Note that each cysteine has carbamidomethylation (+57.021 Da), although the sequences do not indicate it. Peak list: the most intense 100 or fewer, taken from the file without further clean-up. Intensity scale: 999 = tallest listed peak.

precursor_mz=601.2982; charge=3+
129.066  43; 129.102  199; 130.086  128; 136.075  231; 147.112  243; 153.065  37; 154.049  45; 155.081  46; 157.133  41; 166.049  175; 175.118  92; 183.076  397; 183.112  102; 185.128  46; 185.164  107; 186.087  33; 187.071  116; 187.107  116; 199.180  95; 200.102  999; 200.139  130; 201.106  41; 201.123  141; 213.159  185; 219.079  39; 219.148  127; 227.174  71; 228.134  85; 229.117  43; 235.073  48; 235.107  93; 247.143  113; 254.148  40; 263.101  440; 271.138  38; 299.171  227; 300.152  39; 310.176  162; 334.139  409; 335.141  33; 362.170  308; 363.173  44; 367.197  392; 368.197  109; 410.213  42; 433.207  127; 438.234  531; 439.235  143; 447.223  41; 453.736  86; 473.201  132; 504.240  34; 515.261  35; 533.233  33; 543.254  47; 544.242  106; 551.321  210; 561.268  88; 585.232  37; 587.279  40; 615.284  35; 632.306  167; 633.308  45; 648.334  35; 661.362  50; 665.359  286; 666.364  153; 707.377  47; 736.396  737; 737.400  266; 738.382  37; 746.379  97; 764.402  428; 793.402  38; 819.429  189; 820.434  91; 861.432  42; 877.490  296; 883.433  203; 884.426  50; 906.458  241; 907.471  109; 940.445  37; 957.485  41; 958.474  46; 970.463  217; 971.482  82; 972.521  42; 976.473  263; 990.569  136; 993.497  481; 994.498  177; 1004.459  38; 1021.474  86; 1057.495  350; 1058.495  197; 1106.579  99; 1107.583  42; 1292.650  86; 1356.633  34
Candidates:
1. AQVFDALSSM[Oxidation]ANIAGYK (99%)
Formula: C79H124N20O26S
Monoisotopic mass: 1800.8716 Da
Share of listed intensity explained: 74%
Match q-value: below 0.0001
Organism: Mytilus edulis
Marked peaks:
| m/z | ion |
|---|---|
| 200.10 | b(2) |
| 736.40 | y(7) |
| 438.23 | y(4) |
| 993.50 | y(10)-CH4SO |
| 263.10 | int FD |
| 334.14 | int FDA |
| 183.08 | b(2)-NH3 |
| 367.20 | y(3) |
| 1057.50 | y(10) |
| 362.17 | int VFD |
| 665.36 | y(6) |
| 737.40 | y(7) iso1 |
| 147.11 | y(1) |
| 136.08 | imm(Y) |
| 299.17 | b(3) |
| 970.46 | y(9) |
| 551.32 | y(5) |
| 883.43 | y(8) |
| 129.10 | y(1)-H2O |
| 1058.50 | y(10) iso1 |
| 819.43 | y(8)-CH4SO |
| 994.50 | y(10)-CH4SO iso1 |
| 632.31 | b(6) |
| 310.18 | y(2) |
| 666.36 | y(6) iso1 |
| 439.24 | y(4) iso1 |
| 201.12 | int LS |
| 200.14 | int QV-CO |
| 130.09 | y(1)-NH3 |
| 219.15 | int VF-CO |
| 433.21 | int VFDA |
| 187.07 | int DA |
| 247.14 | int VF |
| 368.20 | y(3) iso1 |
| 544.24 | b(5)-NH3 |
| 183.11 | int LS-H2O |
| 1106.58 | y(11)-CH4SO |
| 235.11 | int FD-CO |
| 820.43 | y(8)-CH4SO iso1 |
| 561.27 | b(5) |
| 1292.65 | y(13)-CH4SO |
| 228.13 | int QV |
| 235.07 | int SM[Oxidation] |
| 543.25 | b(5)-H2O |
| 185.13 | int AL |
| 633.31 | b(6) iso1 |
| 363.17 | int VFD iso1 |
| 129.07 | int AG |
| 1107.58 | y(11)-CH4SO iso1 |
| 201.11 | b(2) iso1 |
| 157.13 | int AL-CO |
| 447.22 | int FDAL |
| 300.15 | int DAL |
| 219.08 | int M[Oxidation]A |
| 648.33 | y(6)-NH3 |
| 1356.63 | y(13) |
| 186.09 | int AN |
| 335.14 | int FDA iso1 |

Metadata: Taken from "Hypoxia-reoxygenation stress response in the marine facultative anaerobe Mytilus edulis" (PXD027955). Material from Mytilus edulis was analysed. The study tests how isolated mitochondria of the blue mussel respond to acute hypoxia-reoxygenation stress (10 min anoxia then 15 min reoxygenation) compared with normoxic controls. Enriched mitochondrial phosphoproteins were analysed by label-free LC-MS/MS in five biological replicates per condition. Sample conditions: material: digestive gland mitochondria; extract: phosphoprotein enrichment; treatment: normoxic control. Digestion of the proteins employed trypsin. Recorded on Q Exactive.